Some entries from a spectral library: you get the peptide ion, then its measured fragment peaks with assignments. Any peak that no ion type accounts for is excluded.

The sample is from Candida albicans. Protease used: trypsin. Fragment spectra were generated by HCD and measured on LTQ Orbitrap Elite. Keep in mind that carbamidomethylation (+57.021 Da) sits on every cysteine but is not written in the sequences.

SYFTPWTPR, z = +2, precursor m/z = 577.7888
120.082; 999 <imm. F>,
136.077; 236 <imm. Y>,
158.094; 36 <y1-NH3>,
159.093; 41 <imm. W>,
175.120; 261 <y1>,
223.109; 816 <a2>,
251.104; 262 <b2>,
255.148; 68 <y2-NH3>,
272.174; 76 <y2>,
328.682; 89 <y5++>,
373.221; 65 <y3>,
398.173; 35 <b3>,
559.303; 109 <y4>,
656.355; 496 <y5>,
757.405; 143 <y6>,
904.476; 285 <y7>
Estimated probability: 99%

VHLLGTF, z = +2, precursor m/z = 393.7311
110.072; 220 <imm. H>,
120.082; 999 <imm. F>,
148.077; 77 <y1-H2O>,
159.077; 16 <int. GT>,
166.087; 365 <y1>,
171.114; 15 <int. LG>,
199.182; 548 <int. LL-CO>,
209.141; 28 <a2>,
223.157; 46 <int. HL-CO>,
227.177; 125 <int. LL>,
237.136; 290 <b2>,
249.123; 27 <y2-H2O>,
251.151; 74 <int. HL>,
306.145; 40 <y3-H2O>,
335.192; 31 <y6-H2O++>,
350.220; 190 <b3>,
463.305; 16 <b4>,
492.334; 14 <a5>,
520.329; 33 <b5>,
603.366; 16 <b6-H2O>
Estimated probability: 90%

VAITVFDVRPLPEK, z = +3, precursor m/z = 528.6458
102.056; 295 <imm. E>,
120.082; 999 <imm. F>,
129.103; 539 <y1-H2O>,
130.066; 114 <y2-NH3++>,
130.087; 354 <y1-NH3>,
143.119; 707 <a2>,
147.114; 717 <y1>,
171.114; 566 <b2>,
268.167; 93 <int. AIT-H2O>,
284.198; 89 <b3>,
286.178; 96 <int. AIT>,
373.212; 238 <y3>,
419.764; 149 <y7++>,
550.812; 179 <y9++>,
650.867; 194 <y11++>,
827.476; 520 <b8-H2O>,
838.520; 310 <y7>,
953.549; 165 <y8>,
1100.616; 371 <y9>,
1199.679; 101 <y10>,
1300.737; 95 <y11>
Estimated probability: 99%

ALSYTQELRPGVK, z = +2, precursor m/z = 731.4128
101.072; 318 <imm. Q>,
102.056; 304 <imm. E>,
129.103; 829 <y1-H2O>,
130.087; 426 <y1-NH3>,
136.077; 623 <imm. Y>,
147.114; 811 <y1>,
157.134; 426 <a2>,
185.130; 455 <b2>,
244.167; 999 <a3>,
246.184; 142 <y2>,
254.151; 167 <b3-H2O>,
272.162; 188 <b3>,
400.258; 94 <y4>,
639.348; 124 <y11++>,
669.444; 119 <y6>,
798.498; 124 <y7>,
926.551; 156 <y8>,
1027.609; 192 <y9>,
1190.674; 143 <y10>,
1277.698; 264 <y11>
Estimated probability: 99%